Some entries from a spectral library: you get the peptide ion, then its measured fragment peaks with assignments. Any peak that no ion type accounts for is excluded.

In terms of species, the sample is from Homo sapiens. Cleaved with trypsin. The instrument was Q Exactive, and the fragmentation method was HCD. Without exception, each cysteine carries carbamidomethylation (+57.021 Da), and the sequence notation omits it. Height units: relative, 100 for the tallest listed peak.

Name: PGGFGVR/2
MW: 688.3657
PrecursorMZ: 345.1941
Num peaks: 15
70.066 100 P immonium
72.081 3 V immonium
112.088 1 R-NH3 immonium
120.083 4 F immonium
127.088 6 a2
155.083 9 b2
158.094 2 y1-NH3
175.121 8 y1
212.106 3 b3
314.185 1 y3-NH3
319.143 1 internal GGFG
331.212 4 y3
535.304 12 y5
575.302 2 y6-NH3
592.327 57 y6
Conf.: high, 90%
Other possibilities: PGFGVGR: very low, 5%

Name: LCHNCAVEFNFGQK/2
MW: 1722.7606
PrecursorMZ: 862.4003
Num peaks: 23
120.082 32 F immonium
129.104 66 y1-H2O
130.088 19 y1-NH3
147.115 35 y1
252.112 33 internal HN
332.198 46 y3
411.187 48 b3
479.267 32 y4
525.228 22 b4
593.310 26 y5
717.329 23 y12-NH3(2+)
725.842 100 y12(2+)
740.386 32 y6
756.304 22 b6
805.855 29 y13(2+)
855.356 30 b7
869.431 46 y7
968.487 28 y8
984.416 24 b8
1039.532 42 y9
1199.573 39 y10
1313.611 54 y11
1450.650 21 y12
Conf.: very high, 99%